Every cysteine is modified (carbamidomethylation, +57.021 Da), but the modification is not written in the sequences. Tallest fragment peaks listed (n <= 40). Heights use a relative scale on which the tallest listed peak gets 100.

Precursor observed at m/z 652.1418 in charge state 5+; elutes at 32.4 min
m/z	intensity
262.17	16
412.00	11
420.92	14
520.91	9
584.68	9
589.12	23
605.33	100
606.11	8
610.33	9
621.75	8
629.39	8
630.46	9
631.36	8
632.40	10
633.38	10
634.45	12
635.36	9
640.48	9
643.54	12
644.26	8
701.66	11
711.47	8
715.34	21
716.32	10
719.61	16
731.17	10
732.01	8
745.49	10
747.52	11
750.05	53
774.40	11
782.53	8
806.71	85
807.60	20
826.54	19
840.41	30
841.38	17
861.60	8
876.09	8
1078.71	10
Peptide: KRPEVTEPEEVASEEKLHKPPVDVGVDSR [0.90]
Modified residues: none | Chemical formula: C140H230N40O49 | Precursor mass error: -0.3 ppm | Explained intensity: 36% | Cleavages seen: 8 of 28 | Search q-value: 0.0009 | Protein's organism: Mus musculus | Measured neutral mass: 3255.673 Da | Order taken from the database: K1-V5, P8-E9, E10-K19, P20-V22, V24-D27, S28-R29
Fragment matches: 262.17 = y2+ | 420.92 = b7++ | 520.91 = y10++ | 610.33 = b5+ | 632.40 = y6+ | 711.47 = b6+ | 731.17 = y20+++ | 747.52 = y7+ | 774.40 = y14++ or y21+++ | 782.53 = b14-H2O++ | 806.71 = y22+++ | 840.41 = b7+ | 841.38 = b7+ isotope | 876.09 = b23+++

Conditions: The sample analysed here came from Mus musculus. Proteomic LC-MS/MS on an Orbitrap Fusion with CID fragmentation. Proteolysis: trypsin. MS used: Orbitrap Fusion ETD. Low-resolution MS/MS; allow 0.5 m/z on fragment masses.